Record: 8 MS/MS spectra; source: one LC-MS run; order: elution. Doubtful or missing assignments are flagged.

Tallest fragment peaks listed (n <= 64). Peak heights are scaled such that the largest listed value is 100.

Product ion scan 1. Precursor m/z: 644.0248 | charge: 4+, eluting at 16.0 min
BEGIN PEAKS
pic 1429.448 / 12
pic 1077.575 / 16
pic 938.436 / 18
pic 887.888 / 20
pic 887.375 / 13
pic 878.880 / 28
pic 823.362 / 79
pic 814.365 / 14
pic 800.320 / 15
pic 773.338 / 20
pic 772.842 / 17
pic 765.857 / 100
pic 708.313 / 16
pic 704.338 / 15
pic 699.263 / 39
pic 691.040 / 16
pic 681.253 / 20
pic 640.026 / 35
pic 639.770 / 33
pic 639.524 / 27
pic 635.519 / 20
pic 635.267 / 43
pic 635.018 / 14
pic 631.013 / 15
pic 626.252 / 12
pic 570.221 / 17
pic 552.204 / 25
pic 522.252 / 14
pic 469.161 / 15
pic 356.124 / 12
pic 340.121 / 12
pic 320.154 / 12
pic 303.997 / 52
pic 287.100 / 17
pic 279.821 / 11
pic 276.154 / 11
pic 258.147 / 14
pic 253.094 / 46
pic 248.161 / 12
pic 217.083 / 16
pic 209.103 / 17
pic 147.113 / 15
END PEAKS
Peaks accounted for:
- 147.113: y1
- 276.154: y2
- 708.313: y11^2
- 772.842: y12^2
- 823.362: y13^2
- 887.375: y14^2
- 253.094: b2
- 340.121: b3
- 469.161: b4
- 570.221: b5
- 699.263: b6
- 800.320: b7
- 258.147: y2-H2O
- 814.365: y13-H2O^2
- 878.880: y14-NH3^2
- 552.204: b5-H2O
- 681.253: b6-H2O
- 639.524: prec-H2O^4
- 639.770: prec-NH3^4
- 217.083: internal-SE
- 640.026: prec-NH3^4 13C
- 773.338: y12^2 13C
Candidate sequences:
#1 DHSETETQTEEHTEQEKEEEK (confidence 0.99)
Intensity explained: 54% | Taxon: Bos taurus | Stretches of unproven order: D1-H2, E11-E19

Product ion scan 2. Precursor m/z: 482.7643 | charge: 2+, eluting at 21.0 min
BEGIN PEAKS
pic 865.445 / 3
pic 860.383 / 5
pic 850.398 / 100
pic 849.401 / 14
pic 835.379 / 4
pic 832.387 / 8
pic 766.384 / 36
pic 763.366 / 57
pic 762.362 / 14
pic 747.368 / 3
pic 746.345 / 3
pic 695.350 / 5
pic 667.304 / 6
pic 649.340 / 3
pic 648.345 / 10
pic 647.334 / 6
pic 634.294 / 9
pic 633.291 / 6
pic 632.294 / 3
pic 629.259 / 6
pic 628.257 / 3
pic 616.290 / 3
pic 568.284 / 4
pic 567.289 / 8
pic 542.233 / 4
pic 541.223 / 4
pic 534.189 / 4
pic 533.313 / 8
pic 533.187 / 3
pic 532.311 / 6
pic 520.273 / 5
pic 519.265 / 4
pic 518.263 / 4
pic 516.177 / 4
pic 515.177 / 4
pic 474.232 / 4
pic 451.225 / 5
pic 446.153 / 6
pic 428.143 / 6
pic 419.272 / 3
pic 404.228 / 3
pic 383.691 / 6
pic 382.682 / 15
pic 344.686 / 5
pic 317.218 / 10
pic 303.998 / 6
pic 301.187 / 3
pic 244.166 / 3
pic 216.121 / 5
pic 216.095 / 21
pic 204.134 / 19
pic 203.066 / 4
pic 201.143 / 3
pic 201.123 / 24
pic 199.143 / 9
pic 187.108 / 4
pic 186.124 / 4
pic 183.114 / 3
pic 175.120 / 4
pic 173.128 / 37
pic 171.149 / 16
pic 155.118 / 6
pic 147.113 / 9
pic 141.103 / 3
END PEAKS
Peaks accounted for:
- 175.120: y1
- 404.228: y3
- 567.289: y4
- 695.350: y5
- 766.384: y6
- 383.691: y6^2
- 865.445: y7
- 199.143: b2
- 171.149: a2
Candidate sequences:
#1 VVAQYTQR (confidence 0.90)
Intensity explained: 15% | Taxon: Bos taurus | Stretches of unproven order: T6-Q7
Probable second peptide in the scan: LSDDNTIGK/2 at m/z 481.74, with y1 147.113, b2 201.123, y2 204.134, y3 317.218, y5 532.311, y6 647.334, y7 762.362, y8 849.401

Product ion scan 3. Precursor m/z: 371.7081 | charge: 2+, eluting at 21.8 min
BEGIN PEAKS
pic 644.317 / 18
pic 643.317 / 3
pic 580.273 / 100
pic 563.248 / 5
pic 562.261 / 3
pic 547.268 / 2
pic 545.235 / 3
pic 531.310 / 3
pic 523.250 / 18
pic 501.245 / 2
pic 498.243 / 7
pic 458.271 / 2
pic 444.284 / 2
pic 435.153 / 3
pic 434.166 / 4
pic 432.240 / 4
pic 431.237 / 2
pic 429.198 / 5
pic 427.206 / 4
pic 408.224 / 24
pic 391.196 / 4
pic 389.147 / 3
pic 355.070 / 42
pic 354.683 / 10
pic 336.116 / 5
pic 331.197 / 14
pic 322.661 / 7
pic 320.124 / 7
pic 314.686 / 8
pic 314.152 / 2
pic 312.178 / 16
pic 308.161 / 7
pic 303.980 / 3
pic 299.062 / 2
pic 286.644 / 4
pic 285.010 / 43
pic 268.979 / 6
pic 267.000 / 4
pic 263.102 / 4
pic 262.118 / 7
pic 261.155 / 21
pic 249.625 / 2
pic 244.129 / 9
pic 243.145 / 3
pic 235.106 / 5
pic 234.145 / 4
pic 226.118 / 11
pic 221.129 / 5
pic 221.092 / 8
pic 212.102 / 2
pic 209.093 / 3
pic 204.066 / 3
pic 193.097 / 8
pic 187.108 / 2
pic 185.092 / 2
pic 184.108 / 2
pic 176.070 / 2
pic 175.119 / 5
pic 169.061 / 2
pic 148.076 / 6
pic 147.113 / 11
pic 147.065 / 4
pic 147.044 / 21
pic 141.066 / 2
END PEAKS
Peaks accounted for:
- 147.113: y1
- 234.145: y2
- 331.197: y3
- 444.284: y4
- 531.310: y5
- 314.686: y6^2
- 212.102: b2
- 184.108: a2
Candidate sequences:
#1 NPSLPSK (confidence 0.90)
Intensity explained: 8% | Taxon: Bos taurus | Stretches of unproven order: none

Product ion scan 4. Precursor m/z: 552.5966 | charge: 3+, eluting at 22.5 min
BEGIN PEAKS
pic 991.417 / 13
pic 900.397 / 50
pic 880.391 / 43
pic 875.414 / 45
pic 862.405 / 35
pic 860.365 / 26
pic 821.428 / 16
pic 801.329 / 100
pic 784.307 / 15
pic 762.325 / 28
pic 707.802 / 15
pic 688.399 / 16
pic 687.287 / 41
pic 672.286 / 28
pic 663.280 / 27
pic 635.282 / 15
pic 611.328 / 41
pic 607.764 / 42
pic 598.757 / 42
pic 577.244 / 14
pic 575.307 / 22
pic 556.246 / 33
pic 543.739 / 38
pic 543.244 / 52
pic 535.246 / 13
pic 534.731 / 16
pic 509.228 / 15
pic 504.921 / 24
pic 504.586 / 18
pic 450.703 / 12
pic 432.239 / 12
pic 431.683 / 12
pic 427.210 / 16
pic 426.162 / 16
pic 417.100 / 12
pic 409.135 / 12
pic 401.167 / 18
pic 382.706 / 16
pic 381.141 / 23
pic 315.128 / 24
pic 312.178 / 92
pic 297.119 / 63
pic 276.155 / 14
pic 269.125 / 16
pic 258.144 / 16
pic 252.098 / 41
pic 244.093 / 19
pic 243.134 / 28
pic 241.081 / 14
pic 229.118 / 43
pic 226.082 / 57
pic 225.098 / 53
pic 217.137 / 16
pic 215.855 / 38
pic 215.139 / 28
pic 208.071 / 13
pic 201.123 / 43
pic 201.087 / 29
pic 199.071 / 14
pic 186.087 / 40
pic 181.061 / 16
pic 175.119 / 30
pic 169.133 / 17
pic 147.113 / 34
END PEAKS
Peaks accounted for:
- 175.119: y1
- 312.178: y2
- 611.328: y5
- 784.307: b7-H2O
Candidate sequences:
#1 QQQDTSNSGVADIHR (confidence 0.60)

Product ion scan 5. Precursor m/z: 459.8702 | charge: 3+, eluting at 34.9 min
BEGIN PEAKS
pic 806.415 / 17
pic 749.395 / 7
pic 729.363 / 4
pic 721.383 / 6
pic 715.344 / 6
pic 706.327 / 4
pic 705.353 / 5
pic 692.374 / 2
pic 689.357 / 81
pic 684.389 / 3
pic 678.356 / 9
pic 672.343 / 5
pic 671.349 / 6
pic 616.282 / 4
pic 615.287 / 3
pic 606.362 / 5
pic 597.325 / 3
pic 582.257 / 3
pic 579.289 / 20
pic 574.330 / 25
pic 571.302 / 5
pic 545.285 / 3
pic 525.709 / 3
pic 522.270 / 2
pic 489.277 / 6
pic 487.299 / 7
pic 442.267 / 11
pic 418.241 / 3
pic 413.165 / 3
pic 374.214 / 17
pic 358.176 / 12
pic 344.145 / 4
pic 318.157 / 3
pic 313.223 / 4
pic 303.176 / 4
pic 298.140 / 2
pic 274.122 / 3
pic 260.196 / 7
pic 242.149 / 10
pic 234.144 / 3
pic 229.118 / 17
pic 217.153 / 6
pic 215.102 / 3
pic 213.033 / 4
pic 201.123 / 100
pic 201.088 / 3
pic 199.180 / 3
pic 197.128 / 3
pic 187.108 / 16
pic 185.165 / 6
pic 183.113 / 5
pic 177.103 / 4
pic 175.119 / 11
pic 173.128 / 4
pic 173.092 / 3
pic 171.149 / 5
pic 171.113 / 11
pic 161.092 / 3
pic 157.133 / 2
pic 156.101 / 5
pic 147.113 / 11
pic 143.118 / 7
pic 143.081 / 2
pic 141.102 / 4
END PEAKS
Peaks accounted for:
- 147.113: y1
- 525.709: y9^2
- 582.257: y10^2
- 215.102: b2
- 201.123: y2-NH3
- 187.108: a2
Candidate sequences:
#1 DVLC[+57.0215]M[+15.9949]GHAEMAK (confidence 0.65)
#2 DVLC[+57.0215]MGHAEM[+15.9949]AK (confidence 0.25)
The fragments leave the site open.
Taxon: Bos taurus
Probable second peptide in the scan: DIDSLAQR/2 at m/z 459.24, with y1 175.119, b2 229.118, y2 303.176, b3 344.145, y3 374.214, y4 487.299, y5 574.330, y6 689.357

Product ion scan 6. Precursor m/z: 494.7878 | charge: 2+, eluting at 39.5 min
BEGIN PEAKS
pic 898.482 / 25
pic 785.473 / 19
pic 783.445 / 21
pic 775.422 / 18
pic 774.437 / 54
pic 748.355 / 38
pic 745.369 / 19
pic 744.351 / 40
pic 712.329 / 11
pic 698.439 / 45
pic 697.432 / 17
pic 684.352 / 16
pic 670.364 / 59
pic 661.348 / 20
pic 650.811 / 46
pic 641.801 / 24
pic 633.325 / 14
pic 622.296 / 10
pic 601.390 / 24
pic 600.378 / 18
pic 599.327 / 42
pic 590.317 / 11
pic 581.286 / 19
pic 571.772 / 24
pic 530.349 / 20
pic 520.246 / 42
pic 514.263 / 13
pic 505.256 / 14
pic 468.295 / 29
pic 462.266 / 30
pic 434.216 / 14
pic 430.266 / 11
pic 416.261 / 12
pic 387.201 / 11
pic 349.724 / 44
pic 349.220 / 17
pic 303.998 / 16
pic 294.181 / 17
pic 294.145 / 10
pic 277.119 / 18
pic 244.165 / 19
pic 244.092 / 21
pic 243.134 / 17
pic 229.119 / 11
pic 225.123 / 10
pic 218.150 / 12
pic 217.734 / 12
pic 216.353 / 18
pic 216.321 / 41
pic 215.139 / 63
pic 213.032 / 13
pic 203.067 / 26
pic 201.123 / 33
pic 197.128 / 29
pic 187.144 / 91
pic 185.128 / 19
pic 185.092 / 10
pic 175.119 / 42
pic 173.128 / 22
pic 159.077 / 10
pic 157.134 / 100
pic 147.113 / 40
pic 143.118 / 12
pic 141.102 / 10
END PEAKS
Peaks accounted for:
- 147.113: y1
- 590.317: y5
- 661.348: y6
- 774.437: y7
- 215.139: b2
- 197.128: b2-H2O
- 187.144: a2
Candidate sequences:
#1 TILAVETNK (confidence 0.99)
Intensity explained: 19% | Taxon: Bos taurus | Stretches of unproven order: T1-I2, V5-N8
Probable second peptide in the scan: AIGTDEDLAHSSIR/3 at m/z 495.58, with y1 175.119, b2 185.128, y4 462.266, y5 599.327, y6 670.364, y7 783.445

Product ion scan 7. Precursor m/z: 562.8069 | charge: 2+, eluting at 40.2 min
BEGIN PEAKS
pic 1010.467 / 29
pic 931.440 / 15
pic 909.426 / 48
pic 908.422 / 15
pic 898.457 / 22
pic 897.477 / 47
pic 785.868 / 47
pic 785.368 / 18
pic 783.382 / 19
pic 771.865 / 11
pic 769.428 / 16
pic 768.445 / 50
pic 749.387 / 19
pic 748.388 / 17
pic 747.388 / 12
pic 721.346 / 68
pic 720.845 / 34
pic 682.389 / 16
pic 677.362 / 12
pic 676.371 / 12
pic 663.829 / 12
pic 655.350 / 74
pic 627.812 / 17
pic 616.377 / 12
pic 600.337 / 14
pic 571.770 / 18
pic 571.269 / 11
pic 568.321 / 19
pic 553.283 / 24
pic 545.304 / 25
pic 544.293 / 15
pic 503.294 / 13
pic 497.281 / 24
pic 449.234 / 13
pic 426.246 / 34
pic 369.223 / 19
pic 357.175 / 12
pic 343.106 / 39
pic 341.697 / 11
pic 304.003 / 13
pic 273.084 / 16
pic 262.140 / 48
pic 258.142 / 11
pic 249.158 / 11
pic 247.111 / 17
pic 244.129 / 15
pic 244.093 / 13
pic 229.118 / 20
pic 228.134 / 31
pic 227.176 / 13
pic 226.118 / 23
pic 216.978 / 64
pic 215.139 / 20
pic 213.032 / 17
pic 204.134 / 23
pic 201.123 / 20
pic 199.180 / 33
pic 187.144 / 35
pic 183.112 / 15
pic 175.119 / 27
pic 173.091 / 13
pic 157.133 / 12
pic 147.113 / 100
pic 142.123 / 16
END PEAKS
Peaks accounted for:
- 175.119: y1
- 369.223: y3
- 426.246: y4
- 497.281: y5
- 568.321: y6
- 655.350: y7
- 768.445: y8
- 897.477: y9
- 228.134: b3
- 357.175: b4
- 226.118: internal-AGP
Candidate sequences:
#1 GAVELSAAGPPR (confidence 0.99)
Intensity explained: 23% | Taxon: Bos taurus | Stretches of unproven order: G1-V3

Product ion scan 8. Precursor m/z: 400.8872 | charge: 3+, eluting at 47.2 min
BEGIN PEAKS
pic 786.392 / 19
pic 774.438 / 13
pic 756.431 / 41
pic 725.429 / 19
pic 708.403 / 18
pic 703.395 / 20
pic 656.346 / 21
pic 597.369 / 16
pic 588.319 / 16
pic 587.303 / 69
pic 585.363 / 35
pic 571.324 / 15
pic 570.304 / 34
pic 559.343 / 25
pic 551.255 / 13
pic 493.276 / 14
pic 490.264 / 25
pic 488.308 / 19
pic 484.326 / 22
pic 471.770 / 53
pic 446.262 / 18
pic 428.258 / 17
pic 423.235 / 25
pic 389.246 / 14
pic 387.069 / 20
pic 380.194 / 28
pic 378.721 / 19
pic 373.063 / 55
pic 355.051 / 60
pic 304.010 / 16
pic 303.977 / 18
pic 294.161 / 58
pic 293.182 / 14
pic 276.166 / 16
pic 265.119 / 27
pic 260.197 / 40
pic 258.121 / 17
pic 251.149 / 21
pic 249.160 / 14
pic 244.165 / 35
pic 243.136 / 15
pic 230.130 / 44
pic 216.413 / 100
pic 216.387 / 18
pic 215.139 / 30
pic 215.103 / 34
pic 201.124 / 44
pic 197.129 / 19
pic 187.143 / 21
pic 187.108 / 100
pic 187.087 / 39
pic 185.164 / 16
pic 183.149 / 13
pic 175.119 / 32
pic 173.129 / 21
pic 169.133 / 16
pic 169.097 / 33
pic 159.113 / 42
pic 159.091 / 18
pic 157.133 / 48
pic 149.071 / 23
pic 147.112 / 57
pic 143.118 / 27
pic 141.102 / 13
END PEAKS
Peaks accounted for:
- 147.112: y1
- 389.246: y3
- 703.395: y6
- 774.438: y7
- 197.129: b2
- 243.136: y4-H2O^2
- 756.431: y7-H2O
- 378.721: y7-H2O^2
- 169.133: a2
Candidate sequences:
#1 VPETASLNLEK (confidence 0.75)
#2 DVLQGELEAVK (confidence 0.10)
The evidence is split between these peptides.

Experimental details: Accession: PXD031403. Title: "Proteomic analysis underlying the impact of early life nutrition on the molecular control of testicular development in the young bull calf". The sample analysed here came from Bos taurus. Testis tissue homogenized, digested with PreOmics iST kit; label-free DDA on Q Exactive HF-X with M-Class UPLC, C18 column, 85 min gradient. The sample: material: testes parenchyma. The digestion used trypsin. The data were collected using HCD fragmentation.